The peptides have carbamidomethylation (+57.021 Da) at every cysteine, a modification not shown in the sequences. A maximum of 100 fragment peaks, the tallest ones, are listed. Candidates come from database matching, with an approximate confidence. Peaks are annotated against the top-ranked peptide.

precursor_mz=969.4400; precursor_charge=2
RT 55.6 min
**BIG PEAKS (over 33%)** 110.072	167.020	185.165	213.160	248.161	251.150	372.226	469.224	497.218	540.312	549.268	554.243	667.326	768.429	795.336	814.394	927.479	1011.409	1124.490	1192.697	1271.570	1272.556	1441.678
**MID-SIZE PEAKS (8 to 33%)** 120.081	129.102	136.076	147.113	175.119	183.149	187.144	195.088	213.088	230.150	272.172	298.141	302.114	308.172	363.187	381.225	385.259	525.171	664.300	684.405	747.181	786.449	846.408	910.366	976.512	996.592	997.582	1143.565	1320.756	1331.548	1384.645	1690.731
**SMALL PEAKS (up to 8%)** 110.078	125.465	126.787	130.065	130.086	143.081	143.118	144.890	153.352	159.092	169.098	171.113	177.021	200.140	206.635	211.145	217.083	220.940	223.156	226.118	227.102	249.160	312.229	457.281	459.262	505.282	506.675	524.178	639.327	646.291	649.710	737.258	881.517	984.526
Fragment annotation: {"110.072": "H immonium", "120.081": "F immonium", "129.102": "y1-H2O", "130.086": "y1-NH3", "143.118": "internal-GL-CO", "147.113": "y1", "159.092": "W immonium", "171.113": "internal-GL", "195.088": "internal-HG", "217.083": "internal-TD", "223.156": "internal-LH-CO", "230.150": "y2-H2O", "248.161": "y2", "251.150": "internal-LH", "302.114": "internal-DW", "308.172": "internal-LHG", "363.187": "y3", "469.224": "a4", "497.218": "b4", "549.268": "y4", "554.243": "b5", "639.327": "a6", "646.291": "y5-H2O", "664.300": "y5", "667.326": "b6", "795.336": "y6", "814.394": "b7", "846.408": "y14++", "910.366": "y7", "927.479": "b8", "1011.409": "y8", "1124.490": "y9", "1143.565": "b10", "1271.570": "y10", "1384.645": "y11", "1441.678": "y12", "1690.731": "b14"}
Match: MDLHGLFITDMDWDTK [confident]
Matched intensity: 61%
From protein: Beta,beta-carotene 15,15'-dioxygenase (BCO1, Q9HAY6)
Residues: 511-526
Residues the ladder does not order: M1-D2, L3-H4

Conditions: The biological material was derived from Homo sapiens. Peptides were fragmented with HCD.